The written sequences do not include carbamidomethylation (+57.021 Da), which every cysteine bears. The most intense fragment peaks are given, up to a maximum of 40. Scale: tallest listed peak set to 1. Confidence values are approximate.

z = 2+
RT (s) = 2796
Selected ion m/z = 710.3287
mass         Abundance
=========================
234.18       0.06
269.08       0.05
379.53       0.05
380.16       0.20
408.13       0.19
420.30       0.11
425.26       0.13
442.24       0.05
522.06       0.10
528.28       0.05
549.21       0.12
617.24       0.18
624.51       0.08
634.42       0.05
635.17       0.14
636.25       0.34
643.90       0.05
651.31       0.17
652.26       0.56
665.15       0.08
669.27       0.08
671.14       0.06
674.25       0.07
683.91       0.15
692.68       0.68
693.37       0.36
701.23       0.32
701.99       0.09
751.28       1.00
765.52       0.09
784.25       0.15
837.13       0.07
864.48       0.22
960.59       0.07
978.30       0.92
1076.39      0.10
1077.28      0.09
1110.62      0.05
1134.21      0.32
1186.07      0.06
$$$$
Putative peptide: NGNGVNLN[Deamidated]SEWSK [99%]
Theoretical neutral mass: 1418.6426 Da
Precursor error: +0.2 ppm
Explained intensity: 60%
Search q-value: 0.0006
Protein match: Uncharacterized protein (NPIL_72661, A0A8X6MMH5)
Protein positions: 886-898
Organism: Nephila pilipes
Marked peaks:
234.18 y2
420.30 y3
549.21 y4
636.25 y5
751.28 y6
864.48 y7
978.30 y8
1134.21 y10
442.24 b5
669.27 b7
784.25 b8
269.08 b3-NH3
425.26 b5-NH3
651.31 b7-H2O
652.26 b7-NH3
528.28 a6
701.23 parent-H2O²⁺

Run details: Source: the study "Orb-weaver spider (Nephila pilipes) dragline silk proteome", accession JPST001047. The biological source of the sample is Nephila pilipes. Sample conditions: material: dragline silk. Digestion: trypsin. The spectra were recorded on LTQ Orbitrap. Fragment masses are of low resolution, good to about 0.5 m/z.